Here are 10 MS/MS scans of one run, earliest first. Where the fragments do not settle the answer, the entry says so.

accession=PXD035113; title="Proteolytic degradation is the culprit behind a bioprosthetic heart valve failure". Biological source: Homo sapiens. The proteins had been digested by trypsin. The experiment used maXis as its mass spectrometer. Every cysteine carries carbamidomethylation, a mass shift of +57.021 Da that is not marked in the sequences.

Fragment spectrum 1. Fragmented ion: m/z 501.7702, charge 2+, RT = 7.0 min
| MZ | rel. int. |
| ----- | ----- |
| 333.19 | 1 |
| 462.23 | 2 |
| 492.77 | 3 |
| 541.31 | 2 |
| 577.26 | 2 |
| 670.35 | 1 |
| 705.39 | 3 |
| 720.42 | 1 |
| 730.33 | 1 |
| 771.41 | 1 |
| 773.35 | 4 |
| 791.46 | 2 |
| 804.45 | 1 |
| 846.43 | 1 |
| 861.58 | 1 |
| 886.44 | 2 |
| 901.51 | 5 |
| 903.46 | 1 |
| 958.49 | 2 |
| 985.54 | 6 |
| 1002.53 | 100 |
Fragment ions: {"y3 +TGR": 333.19, "y4 +E": 462.23, "y5 +D": 577.26, "y8 +LGR": 903.46, "b5": 541.31, "b6 +E": 670.35, "b7 +T": 771.41, "y7-17": 773.35, "y8-17": 886.44, "prec-18^2": 492.77, "prec": 1002.53}
Interpretation: VLGRDETGR
Estimated probability: 90%

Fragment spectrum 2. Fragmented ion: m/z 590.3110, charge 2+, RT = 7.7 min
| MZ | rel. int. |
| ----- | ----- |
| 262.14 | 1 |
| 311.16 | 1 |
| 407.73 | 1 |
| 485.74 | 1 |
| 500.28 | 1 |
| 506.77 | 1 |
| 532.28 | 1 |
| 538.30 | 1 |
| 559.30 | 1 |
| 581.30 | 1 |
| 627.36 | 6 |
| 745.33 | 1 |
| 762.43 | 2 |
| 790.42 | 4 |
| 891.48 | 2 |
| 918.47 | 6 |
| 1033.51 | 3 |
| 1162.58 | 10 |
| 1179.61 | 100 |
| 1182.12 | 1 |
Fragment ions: {"y2 +DK": 262.14, "b6": 627.36, "b7 +Y": 790.42, "b8 +Q": 918.47, "b9 +D": 1033.51, "a7": 762.43, "prec-18^2": 581.30, "prec": 1179.61}
Interpretation: VRVNSAYQDK
Estimated probability: 90%

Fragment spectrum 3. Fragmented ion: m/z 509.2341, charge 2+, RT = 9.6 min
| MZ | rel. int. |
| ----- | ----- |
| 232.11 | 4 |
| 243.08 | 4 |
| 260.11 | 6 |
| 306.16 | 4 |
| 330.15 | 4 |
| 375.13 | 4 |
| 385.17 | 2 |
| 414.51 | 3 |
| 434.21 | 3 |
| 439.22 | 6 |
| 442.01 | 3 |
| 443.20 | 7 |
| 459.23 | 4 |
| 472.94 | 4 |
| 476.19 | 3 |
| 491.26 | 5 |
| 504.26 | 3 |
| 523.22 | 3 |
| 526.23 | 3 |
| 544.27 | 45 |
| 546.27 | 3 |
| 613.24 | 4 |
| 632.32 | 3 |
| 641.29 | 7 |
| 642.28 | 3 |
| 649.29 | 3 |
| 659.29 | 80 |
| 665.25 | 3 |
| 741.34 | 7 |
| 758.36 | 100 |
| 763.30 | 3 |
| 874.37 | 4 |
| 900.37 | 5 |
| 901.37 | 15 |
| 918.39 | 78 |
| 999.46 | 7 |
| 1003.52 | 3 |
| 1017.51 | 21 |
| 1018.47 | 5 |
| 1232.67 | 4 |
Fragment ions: {"y2 +MR": 306.16, "y4 +TH": 544.27, "y5 +D": 659.29, "y5^2": 330.15, "y6 +V": 758.36, "y7 +C": 918.39, "b2 +VC": 260.11, "y5-18": 641.29, "y7-17": 901.37, "a2": 232.11, "CVD internal": 375.13}
Interpretation: VCVDTHMR
Estimated probability: 99%

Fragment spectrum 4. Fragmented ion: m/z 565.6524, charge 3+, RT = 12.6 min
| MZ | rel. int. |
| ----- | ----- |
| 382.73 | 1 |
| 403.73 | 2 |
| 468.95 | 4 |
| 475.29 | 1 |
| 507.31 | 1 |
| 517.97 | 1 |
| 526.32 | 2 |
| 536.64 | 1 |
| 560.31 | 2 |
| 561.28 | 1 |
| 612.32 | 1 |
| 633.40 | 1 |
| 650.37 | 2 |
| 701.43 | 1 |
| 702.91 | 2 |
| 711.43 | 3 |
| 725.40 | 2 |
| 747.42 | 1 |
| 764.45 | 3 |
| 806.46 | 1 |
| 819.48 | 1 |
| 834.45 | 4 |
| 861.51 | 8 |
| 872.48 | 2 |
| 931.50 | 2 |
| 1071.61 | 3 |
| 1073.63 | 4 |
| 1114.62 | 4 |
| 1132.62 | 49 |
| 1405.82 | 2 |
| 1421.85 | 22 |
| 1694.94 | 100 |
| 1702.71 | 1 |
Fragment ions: {"y7": 764.45, "y7^2": 382.73, "y8 +P": 861.51, "y13": 1421.85, "y13^2": 711.43, "y15^3 +GE": 536.64, "b8": 834.45, "b9 +P": 931.50, "y6-17": 650.37, "y7-17": 747.42, "y13-17^2": 702.91, "a8": 806.46, "prec": 1694.94}
Interpretation: SGEPPRPLPPAAPRPR
Estimated probability: 60%

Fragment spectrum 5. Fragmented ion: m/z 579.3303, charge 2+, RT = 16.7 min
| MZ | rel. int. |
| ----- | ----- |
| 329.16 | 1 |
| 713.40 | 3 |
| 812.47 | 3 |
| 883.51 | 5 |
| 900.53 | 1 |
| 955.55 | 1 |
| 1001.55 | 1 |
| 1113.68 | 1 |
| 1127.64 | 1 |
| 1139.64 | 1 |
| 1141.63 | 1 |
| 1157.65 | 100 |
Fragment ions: {"y8": 900.53, "b3 +AWA": 329.16, "y6-17": 713.40, "y7-17": 812.47, "y8-17": 883.51, "prec": 1157.65}
Interpretation: AWAVARLSQR
Estimated probability: 60%

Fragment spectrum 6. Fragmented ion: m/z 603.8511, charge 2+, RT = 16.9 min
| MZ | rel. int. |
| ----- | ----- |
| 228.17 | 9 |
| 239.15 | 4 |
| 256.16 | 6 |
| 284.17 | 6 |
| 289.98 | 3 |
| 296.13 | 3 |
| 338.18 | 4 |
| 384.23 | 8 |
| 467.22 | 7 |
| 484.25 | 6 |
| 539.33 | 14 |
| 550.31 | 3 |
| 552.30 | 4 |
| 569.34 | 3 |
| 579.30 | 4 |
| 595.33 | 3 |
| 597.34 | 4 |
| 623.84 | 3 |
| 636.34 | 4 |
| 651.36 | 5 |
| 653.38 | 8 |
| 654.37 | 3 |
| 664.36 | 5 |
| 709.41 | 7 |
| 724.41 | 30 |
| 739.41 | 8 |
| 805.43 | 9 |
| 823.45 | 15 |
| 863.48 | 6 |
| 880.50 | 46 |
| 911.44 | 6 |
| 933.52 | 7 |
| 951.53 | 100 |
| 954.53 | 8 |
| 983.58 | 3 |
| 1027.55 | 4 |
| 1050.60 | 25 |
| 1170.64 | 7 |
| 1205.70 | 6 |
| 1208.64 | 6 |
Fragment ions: {"y8": 951.53, "y9 +V": 1050.60, "b3 +VGV": 256.16, "y8-18": 933.52, "b8-17": 739.41, "a3": 228.17, "prec-17^2": 595.33}
Interpretation: VGVGIRSSYIR
Estimated probability: 60%

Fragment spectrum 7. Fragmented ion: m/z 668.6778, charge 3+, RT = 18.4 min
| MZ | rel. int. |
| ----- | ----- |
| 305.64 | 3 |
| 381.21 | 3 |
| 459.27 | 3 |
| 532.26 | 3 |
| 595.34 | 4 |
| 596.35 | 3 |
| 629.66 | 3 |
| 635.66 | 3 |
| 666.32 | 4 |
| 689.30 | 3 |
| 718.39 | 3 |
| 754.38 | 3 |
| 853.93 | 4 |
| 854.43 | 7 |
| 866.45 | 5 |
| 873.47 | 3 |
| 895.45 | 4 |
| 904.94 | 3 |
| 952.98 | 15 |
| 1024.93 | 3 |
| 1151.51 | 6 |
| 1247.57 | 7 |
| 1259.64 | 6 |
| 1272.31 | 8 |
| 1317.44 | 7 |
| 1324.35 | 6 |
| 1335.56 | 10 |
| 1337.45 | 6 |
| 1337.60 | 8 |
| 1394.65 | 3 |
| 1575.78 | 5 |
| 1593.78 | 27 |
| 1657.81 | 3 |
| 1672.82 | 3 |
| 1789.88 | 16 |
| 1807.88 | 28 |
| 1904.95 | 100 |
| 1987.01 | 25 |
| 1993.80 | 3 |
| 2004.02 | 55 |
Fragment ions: {"y6": 718.39, "y10": 1151.51, "y14": 1593.78, "y15^2 +I": 853.93, "y16 +T": 1807.88, "y17 +P": 1904.95, "y17^2": 952.98, "y17^3": 635.66, "b15": 1657.81, "y14-18": 1575.78, "y16-18": 1789.88, "y16-18^2": 895.45, "prec": 2004.02, "y15^2 13C": 854.43}
Interpretation: VPTISINKTDGCHAYLSK
Estimated probability: 90%

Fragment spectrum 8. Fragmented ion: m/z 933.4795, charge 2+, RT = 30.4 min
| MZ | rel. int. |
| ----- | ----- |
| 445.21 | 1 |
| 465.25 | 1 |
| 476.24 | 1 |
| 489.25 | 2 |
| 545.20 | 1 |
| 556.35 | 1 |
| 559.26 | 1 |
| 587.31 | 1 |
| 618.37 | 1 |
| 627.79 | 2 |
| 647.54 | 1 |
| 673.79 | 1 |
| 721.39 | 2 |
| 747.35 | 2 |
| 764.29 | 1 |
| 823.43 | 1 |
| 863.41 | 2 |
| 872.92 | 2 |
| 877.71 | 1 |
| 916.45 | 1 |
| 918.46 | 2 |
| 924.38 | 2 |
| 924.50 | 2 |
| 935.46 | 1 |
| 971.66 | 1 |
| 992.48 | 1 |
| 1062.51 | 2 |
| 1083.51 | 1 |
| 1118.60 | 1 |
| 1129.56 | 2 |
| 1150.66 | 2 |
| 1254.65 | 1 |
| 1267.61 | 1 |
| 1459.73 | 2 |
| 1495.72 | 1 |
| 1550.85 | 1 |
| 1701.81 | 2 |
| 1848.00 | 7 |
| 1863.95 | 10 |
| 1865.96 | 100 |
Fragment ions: {"y11": 1254.65, "b4": 465.25, "b9": 1062.51, "b13^2": 747.35, "prec": 1865.96}
Interpretation: GFLFFHNQATSNEIIK
Estimated probability: 90%

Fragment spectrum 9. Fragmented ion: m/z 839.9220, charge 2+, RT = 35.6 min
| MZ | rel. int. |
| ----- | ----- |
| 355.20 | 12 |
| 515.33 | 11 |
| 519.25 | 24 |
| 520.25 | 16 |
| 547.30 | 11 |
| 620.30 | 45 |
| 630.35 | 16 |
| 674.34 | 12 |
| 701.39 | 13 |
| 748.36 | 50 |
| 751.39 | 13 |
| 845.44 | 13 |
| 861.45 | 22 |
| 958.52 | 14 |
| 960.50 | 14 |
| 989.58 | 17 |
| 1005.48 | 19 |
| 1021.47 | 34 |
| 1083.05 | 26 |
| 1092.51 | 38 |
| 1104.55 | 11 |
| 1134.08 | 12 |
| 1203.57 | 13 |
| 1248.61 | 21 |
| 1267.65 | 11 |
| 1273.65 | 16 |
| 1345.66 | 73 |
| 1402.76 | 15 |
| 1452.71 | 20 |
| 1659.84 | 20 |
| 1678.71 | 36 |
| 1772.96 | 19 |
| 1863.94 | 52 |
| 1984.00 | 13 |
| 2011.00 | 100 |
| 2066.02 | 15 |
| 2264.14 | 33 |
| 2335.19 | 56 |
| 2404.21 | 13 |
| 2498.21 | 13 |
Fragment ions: {"y5": 630.35, "y6 +A": 701.39, "y8 +SG": 845.44, "y9 +C": 1005.48, "y10 +V": 1104.55, "y12-17^2": 674.34}
Interpretation: GAWFLVCSGALVNER
Estimated probability: 90%

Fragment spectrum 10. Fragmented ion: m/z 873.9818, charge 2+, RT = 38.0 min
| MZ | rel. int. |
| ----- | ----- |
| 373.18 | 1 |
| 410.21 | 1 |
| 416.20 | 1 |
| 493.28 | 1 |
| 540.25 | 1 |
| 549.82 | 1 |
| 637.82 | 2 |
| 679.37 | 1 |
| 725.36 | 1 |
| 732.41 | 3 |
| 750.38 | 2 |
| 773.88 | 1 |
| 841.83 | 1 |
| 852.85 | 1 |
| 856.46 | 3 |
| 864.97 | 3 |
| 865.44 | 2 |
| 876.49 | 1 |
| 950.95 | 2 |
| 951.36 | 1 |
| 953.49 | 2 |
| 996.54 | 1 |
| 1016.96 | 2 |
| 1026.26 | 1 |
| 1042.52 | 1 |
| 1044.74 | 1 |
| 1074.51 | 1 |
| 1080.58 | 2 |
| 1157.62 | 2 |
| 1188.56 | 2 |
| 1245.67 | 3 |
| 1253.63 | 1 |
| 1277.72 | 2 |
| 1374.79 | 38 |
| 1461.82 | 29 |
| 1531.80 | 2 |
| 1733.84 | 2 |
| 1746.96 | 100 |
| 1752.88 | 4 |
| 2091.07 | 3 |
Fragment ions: {"y4": 493.28, "y8": 996.54, "y11 +PAL": 1277.72, "y12 +P": 1374.79, "y13 +S": 1461.82, "b3 +WVS": 373.18, "y12-17^2": 679.37, "prec-18^2": 864.97, "prec": 1746.96}
Interpretation: WVSPPALKDFLFQAK
Estimated probability: 90%